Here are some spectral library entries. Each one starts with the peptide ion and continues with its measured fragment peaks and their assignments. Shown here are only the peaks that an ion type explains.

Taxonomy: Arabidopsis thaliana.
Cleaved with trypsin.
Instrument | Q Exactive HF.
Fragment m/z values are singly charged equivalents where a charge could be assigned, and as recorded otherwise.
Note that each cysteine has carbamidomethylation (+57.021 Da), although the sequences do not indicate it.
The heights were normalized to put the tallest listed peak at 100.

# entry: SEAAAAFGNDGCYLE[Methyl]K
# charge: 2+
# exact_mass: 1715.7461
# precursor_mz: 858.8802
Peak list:
'1216.529','100' <y10>
'288.119','88' <b3>
'1287.564','76' <y11>
'1069.462','70' <y9>
'217.082','48' <b2>
'1358.603','44' <y12>
'359.156','44' <b4>
'412.182','35' <b5-H2O>
'783.370','32' <y6>
'430.193','30' <b5>
'341.145','23' <b4-H2O>
'483.219','22' <b6-H2O>
'214.118','19' <int. AAA>
'1012.441','16' <y8>
'501.231','16' <b6>
'898.391','16' <y7>
'270.108','12' <b3-H2O>
'566.316','12' <y4>
'189.087','11' <a2>
'285.156','11' <int. AAAA>
'290.172','10' <y2>
'403.254','9' <y3>
'143.081','9' <int. AA>
'402.199','9' <a5>
'272.160','8' <y2-H2O>
'147.113','8' <y1>
'1429.643','8' <y13>
'120.081','7' <immonium F>
'473.236','7' <a6>
'331.162','7' <a4>
'129.102','5' <y1-H2O>
'726.345','4' <y5>
'201.086','4' <int. EA>
'1198.510','4' <y10-H2O>
'608.766','4' <y10 2+>
'130.086','4' <y1-NH3>
'361.186','4' <int. AAAF>
'272.123','3' <int. EAA>
'630.281','3' <b7-H2O>
'199.071','3' <b2-H2O>
'1270.534','3' <y11-NH3>
'1341.575','2' <y12-NH3>
'648.291','1' <b7>
'136.076','1' <immonium Y>
Conf.: fairly confident